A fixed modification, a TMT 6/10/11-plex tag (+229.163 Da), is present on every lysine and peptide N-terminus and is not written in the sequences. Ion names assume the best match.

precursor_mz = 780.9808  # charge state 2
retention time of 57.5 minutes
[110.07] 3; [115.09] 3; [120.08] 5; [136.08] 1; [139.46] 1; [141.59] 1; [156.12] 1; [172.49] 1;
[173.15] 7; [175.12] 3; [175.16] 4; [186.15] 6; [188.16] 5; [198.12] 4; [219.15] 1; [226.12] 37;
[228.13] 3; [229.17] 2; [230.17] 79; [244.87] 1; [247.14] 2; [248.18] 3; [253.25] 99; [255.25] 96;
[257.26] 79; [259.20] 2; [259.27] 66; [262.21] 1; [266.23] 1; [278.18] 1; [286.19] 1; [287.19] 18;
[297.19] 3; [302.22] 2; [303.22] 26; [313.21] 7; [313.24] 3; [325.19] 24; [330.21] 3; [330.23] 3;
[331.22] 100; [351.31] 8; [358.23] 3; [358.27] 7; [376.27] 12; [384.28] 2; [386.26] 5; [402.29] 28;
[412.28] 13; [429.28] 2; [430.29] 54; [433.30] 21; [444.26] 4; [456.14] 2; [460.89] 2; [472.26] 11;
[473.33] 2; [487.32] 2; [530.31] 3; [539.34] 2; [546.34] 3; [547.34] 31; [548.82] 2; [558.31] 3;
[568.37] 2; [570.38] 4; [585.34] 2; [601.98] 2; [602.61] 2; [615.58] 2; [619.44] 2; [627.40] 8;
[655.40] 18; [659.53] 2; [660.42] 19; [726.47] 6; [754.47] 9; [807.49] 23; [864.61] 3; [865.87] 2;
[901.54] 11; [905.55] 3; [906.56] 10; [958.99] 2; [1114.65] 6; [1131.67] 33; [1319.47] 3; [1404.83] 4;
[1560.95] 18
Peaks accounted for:
331.22	b1
230.17	whole tag
430.29	b2
1131.67	y8
547.34	y3
402.29	a2
303.22	a1
325.19	int. VPQ
807.49	y5
433.30	y2
660.42	y4
1560.95	precursor
655.40	b4
412.28	b2-H2O
376.27	y1
472.26	int. PQVF
901.54	b6
906.56	y6
754.47	b5
627.40	a4
358.27	y1-H2O
726.47	a5
1114.65	y8-NH3
120.08	imm. F
530.31	y3-NH3
585.34	int. PQVFI
Proposed sequence: TVPQVFINGK
P(correct): 99%
Lower-ranked matches: nothing close
Modified residues: only the fixed ones; Error: +1.9 ppm; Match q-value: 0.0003; Protein match: Glutaredoxin-C4 (KIW84_013931, A0A9D5GYG8); Residues: 96-105; Protein's organism: Pisum sativum

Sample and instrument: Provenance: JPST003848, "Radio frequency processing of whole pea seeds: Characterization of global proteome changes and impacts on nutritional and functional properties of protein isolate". Organism(s): Lathyrus oleraceus subsp. oleraceus. Experimental condition: material: seed protein isolate. The proteins underwent trypsin digestion. Instrument | Q Exactive.